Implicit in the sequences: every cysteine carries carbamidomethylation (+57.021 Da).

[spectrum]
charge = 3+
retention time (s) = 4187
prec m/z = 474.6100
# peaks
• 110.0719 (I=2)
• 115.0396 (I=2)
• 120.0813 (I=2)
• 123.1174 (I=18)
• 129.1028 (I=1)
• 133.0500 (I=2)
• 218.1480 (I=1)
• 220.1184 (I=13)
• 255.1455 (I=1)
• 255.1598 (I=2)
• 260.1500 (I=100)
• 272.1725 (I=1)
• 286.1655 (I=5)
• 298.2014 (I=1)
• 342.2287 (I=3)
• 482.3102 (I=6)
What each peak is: y2 272.1725, y4 482.3102, y5^2 298.2014, y2-17 255.1455
Rank 1: SPVDVSK[GG]IPLPR
ID confidence: probable, 90%
Chemical formula: C63H108N18O19
Intensity explained: 6%
Bonds covered: 3 of 11
Source protein: Lysine-specific demethylase 4A (KDM4A, O75164)
Organism: Homo sapiens
Observed mass: 1420.808 Da
Stretches of unproven order: S1-K7, P9-L10, P11-R12

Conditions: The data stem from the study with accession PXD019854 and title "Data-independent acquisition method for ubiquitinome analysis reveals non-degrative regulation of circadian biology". Taxonomy: Homo sapiens. Sample details: strain: U2OS; material: cells; treatment: MG132 (proteasome inhibitor); dose: 10 µM; time: 4 h; medium: DMEM with 10% fetal bovine serum; extract: diGly (K-ε-GG) antibody enrichment; fraction: pool P1. The proteins had been digested by trypsin. Fragmentation by HCD; spectra measured on Q Exactive.